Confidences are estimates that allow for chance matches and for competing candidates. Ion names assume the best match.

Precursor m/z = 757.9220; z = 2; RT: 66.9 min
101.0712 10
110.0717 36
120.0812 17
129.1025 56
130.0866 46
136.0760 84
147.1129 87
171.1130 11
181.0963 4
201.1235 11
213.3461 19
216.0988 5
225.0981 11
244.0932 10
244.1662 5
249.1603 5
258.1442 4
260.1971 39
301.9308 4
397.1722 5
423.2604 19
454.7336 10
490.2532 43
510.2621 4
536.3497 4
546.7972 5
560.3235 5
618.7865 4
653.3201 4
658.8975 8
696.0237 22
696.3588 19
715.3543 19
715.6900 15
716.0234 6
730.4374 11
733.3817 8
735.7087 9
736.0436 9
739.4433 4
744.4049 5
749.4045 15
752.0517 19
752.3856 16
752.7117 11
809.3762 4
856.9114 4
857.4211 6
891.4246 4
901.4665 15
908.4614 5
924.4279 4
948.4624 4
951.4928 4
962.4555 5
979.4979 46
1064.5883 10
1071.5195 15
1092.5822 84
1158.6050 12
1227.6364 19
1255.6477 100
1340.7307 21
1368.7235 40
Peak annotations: 147.1129 (y1); 260.1971 (y2); 423.2604 (y3); 536.3497 (y4); 397.1722 (b4); 510.2621 (b5); 908.4614 (b8); 454.7336 (b8 2+); 979.4979 (b9); 490.2532 (b9 2+); 1092.5822 (b10); 546.7972 (b10 2+); 1255.6477 (b11); 1368.7235 (b12); 129.1025 (y1-H2O); 130.0866 (y1-NH3); 891.4246 (b8-NH3); 1064.5883 (a10); 1340.7307 (a12); 749.4045 (prec-NH3 2+); 101.0712 (imm(Q)); 136.0760 (imm(Y))
Top candidate: (-17.03)-QSPTLQRNALYIK, secure
Mods: cyclisation to pyroglutamate on the N-terminus
Molecular formula: C68H111N19O20
Precursor error: +2.8 ppm
Share of listed intensity explained: 63%
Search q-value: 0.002
Protein: Ubiquitin carboxyl-terminal hydrolase 14 (Usp14, Q9JMA1)
Location: 301-313
Taxon: Mus musculus
Measured neutral mass: 1513.829 Da
Residues whose order the peaks leave open: Q1-T4, Q6-N8

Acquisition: Material from Mus musculus was analysed. Sample details: strain: C57BL/10J; extract: SDS lysate, MED FASP LysC and trypsin digest. The peptides come from proteins digested with trypsin. Acquired on Q Exactive HF with HCD.